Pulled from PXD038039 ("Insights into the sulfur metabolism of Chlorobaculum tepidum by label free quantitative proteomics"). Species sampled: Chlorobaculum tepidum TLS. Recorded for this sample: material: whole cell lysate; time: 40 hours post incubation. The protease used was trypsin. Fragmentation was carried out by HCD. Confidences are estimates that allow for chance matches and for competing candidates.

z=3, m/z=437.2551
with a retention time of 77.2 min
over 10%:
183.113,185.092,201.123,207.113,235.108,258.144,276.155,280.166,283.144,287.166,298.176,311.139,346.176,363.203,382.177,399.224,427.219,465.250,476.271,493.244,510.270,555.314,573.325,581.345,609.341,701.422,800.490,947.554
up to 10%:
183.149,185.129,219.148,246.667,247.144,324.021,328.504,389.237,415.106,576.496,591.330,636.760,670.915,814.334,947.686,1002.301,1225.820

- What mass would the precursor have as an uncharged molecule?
  Subtract 1.00728 from the m/z and multiply the result by 3: 1308.743 Da.

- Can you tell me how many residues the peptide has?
  It contains 11 residues.

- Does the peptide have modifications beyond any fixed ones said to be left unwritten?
  No, nothing to report.

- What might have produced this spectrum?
  KAYFVKPSIEK, 99%

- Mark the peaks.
  276.155 [y2] | 389.237 [y3] | 476.271 [y4] | 573.325 [y5] | 287.166 [y5(2+)] | 701.422 [y6] | 800.490 [y7] | 947.554 [y8] | 591.330 [y10(2+)] | 363.203 [b3] | 510.270 [b4] | 609.341 [b5] | 258.144 [y2-H2O] | 555.314 [y5-H2O] | 183.113 [b2-NH3] | 346.176 [b3-NH3] | 493.244 [b4-NH3] | 581.345 [a5] | 185.092 [int PS] | 201.123 [int SI] | 207.113 [int AY-CO] | 219.148 [int FV-CO] | 235.108 [int AY] | 247.144 [int FV] | 280.166 [int PSI-H2O] | 283.144 [int YF-CO] | 298.176 [int PSI] | 311.139 [int YF] | 382.177 [int AYF] | 427.219 [int PSIE]

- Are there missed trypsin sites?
  The number of missed sites is 1: after K1.

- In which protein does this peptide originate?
  Small ribosomal subunit protein bS21 (rpsU, Q8KB70), residues 35 to 45.

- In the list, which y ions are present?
  y2, y3, y4, y5, y6, y7, y8 and y10.